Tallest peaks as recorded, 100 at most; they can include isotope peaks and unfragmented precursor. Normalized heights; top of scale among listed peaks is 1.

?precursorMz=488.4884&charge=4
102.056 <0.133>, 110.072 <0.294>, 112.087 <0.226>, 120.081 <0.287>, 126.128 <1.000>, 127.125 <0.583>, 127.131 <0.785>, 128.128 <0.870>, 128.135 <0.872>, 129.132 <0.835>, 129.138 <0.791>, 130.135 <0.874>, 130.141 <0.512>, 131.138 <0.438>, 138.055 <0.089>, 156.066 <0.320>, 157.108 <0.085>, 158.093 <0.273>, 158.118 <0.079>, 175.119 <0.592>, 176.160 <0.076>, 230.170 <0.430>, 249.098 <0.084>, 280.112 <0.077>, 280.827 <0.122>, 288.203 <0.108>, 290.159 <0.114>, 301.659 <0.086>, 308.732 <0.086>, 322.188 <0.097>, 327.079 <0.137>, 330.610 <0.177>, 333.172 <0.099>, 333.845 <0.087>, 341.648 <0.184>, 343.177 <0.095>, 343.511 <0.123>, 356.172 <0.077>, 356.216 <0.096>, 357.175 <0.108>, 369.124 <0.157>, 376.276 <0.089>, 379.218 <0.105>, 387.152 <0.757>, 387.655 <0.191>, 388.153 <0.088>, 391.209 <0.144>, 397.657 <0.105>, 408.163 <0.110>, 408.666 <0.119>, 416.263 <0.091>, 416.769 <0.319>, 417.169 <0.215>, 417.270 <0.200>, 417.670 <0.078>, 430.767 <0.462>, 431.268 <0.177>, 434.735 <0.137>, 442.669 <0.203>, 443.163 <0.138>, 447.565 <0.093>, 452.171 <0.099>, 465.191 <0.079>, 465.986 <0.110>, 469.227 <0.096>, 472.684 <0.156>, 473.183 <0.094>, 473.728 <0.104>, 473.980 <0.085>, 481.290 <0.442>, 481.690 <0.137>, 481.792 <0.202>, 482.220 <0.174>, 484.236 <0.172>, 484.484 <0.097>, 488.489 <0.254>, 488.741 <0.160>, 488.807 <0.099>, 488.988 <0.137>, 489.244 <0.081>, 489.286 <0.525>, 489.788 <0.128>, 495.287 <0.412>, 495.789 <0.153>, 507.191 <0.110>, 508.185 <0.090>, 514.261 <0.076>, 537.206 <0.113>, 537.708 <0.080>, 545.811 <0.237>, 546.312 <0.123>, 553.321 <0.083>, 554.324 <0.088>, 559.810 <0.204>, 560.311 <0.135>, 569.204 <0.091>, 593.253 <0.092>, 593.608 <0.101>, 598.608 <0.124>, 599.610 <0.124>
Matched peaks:
102.056 → immonium E
112.087 → immonium R-NH3
120.081 → immonium F
126.128 → reporter ion
127.125 → reporter ion
127.131 → reporter ion
128.128 → reporter ion
128.135 → reporter ion
129.132 → reporter ion
129.138 → reporter ion
130.135 → reporter ion
130.141 → reporter ion
131.138 → reporter ion
157.108 → y(1)-H2O
158.093 → y(1)-NH3
175.119 → y(1)
230.170 → tag ion
322.188 → y(2)
430.767 → b(4)++
431.268 → b(4)++ isotope
465.191 → y(3)-NH3
472.684 → y(7)-H2O++
473.183 → y(7)-H2O++ isotope
481.690 → y(7)++
482.220 → y(3)
484.236 → prec-NH3++++
484.484 → prec-NH3++++ isotope
488.489 → prec++++
488.741 → prec++++ isotope
488.988 → prec++++ 2nd isotope
495.287 → b(5)++
495.789 → b(5)++ isotope
508.185 → AEC(+57.02)F internal
537.206 → y(8)-H2O++
537.708 → y(8)-H2O++ isotope
593.253 → y(4)-H2O
Ranking:
- (+229.16)-GK(+229.16)SEEELAEC(+57.02)FR, carrying a calcium ion in place of two protons (+37.947 Da) at an undetermined site 90%
Protein's organism: Mus musculus | Precursor neutral mass: 1949.924 Da

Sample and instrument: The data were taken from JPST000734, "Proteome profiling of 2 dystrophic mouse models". The sample is from Mus musculus. Muscle cryosections lysed in SDS, filter-aided digestion with trypsin, TMT10plex labelling, IPG-IEF pH 3.7-4.9 peptide fractionation; nanoLC C18 with DMSO/formic acid gradient, Q Exactive data-dependent top-5 HCD. Proteins were cut into peptides with trypsin. MS/MS on Q Exactive, fragmentation by HCD.